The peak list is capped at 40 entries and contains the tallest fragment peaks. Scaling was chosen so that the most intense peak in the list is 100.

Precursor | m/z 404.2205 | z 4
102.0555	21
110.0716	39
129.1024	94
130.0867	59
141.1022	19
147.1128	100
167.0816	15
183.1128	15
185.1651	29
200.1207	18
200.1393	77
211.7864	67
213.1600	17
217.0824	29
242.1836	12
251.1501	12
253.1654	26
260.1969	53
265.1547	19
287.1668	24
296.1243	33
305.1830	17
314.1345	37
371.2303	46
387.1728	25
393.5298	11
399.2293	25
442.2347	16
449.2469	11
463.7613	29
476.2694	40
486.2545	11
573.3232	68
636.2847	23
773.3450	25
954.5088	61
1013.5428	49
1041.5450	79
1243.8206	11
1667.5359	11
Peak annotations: 147.1128 y1 +K, 260.1969 y2 +I, 476.2694 y4 +SE, 573.3232 y5 +P, 287.1668 y5++, 399.2293 b3 +LRE, 200.1207 b3++, 449.2469 b7++, 954.5088 b8 +G, 1041.5450 b9 +S, 129.1024 y1-H2O, 130.0867 y1-NH3, 242.1836 y2-H2O, 371.2303 y3-H2O, 253.1654 b2-NH3, 1013.5428 a9, 217.0824 internal SE, 296.1243 internal PSE-H2O, 314.1345 internal PSE, 102.0555 immonium E
Proposed sequence: LRELDRNGSPSEIK [99%]
Precursor error: -0.2 ppm
Matched intensity: 64%
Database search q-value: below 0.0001
Source protein: Repressor Rok (rok, O34857)
Position in protein: 37-50
Organism: Bacillus subtilis
Precursor neutral mass: 1612.853 Da
Order not shown by the fragments: L1-E3, L4-N7, S11-E12

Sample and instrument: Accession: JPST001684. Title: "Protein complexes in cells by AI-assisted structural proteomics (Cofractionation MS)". Origin (species): Bacillus subtilis subsp. subtilis str. 168. Sample conditions: strain: 168. The protease used was trypsin. These spectra were measured on Q Exactive.